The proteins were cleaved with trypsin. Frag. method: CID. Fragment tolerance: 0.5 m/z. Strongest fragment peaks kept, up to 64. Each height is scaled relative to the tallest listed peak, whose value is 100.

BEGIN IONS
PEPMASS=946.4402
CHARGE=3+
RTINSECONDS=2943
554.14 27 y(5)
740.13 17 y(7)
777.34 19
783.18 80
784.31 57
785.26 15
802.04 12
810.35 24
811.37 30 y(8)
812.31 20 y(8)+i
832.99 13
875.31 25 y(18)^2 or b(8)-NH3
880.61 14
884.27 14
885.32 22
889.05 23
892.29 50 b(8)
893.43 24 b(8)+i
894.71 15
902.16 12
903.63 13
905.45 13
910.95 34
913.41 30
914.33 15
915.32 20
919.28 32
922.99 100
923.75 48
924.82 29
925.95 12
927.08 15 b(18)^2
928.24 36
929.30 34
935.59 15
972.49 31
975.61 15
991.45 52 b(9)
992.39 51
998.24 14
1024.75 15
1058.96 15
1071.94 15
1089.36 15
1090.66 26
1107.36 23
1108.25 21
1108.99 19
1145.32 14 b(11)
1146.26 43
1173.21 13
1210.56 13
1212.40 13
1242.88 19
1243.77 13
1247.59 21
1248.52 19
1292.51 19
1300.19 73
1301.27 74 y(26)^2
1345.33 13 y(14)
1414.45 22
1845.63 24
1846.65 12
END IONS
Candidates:
#1 HVNGQDQIVPGLYACGEAACASVHGANR | 99%
Molecular formula: C118H185N39O39S2 | Intensity explained: 21% | Cleavages seen: 9 of 27 | Neutral mass: 2836.299 Da | Order not shown by the fragments: H1-V2, N3-I8, P10-G11, L12-A14, C15-A18, A19-C20, S22-V23, H24-R28